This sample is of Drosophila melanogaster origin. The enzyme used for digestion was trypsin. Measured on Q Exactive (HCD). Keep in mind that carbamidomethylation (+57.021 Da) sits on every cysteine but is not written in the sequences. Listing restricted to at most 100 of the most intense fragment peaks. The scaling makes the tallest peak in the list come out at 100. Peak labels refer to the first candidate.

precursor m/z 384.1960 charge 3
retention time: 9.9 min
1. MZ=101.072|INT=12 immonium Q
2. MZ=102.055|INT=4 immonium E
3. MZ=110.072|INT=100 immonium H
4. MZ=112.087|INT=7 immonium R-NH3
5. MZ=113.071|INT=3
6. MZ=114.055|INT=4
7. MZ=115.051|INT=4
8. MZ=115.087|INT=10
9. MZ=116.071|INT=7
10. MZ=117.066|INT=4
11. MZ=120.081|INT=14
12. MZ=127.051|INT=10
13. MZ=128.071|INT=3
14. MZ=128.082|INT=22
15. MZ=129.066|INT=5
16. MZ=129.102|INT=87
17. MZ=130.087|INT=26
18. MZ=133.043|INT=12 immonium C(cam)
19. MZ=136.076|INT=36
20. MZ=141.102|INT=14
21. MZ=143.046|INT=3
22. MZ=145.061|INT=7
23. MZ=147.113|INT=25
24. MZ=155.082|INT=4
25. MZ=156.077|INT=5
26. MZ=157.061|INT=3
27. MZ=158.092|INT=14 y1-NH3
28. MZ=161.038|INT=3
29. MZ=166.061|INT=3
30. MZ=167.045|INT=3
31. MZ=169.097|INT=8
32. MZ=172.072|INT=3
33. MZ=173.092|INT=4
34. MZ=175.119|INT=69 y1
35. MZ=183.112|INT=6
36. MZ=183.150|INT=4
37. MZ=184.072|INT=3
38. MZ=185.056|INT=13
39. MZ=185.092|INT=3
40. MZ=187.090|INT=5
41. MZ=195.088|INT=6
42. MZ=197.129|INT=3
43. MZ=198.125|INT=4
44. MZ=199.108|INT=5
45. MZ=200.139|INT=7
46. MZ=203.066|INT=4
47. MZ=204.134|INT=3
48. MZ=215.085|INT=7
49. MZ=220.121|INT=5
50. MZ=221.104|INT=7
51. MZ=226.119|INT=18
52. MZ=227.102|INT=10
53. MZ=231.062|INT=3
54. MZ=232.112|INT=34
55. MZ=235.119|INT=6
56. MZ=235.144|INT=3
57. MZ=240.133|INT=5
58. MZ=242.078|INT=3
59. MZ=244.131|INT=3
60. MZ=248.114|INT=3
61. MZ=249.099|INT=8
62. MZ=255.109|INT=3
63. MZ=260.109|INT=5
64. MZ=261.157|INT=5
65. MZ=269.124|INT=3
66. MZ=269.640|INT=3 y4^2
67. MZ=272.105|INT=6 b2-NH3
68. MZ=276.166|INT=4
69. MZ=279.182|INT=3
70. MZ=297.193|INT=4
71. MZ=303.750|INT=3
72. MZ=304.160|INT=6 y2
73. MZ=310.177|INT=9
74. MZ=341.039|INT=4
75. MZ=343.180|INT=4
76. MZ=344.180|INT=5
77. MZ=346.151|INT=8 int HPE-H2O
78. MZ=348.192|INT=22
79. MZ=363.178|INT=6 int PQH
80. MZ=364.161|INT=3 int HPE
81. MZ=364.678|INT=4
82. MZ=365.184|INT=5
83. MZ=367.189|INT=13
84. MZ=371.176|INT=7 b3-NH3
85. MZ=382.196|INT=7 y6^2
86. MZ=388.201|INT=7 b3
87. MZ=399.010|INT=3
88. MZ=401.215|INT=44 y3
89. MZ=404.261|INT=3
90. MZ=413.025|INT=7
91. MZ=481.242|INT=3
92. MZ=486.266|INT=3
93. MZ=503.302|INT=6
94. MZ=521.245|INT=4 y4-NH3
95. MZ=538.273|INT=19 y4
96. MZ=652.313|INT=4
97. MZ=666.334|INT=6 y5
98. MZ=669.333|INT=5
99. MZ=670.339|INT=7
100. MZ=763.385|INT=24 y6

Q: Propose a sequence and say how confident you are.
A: KCVPQHPER
Confidence: 0.99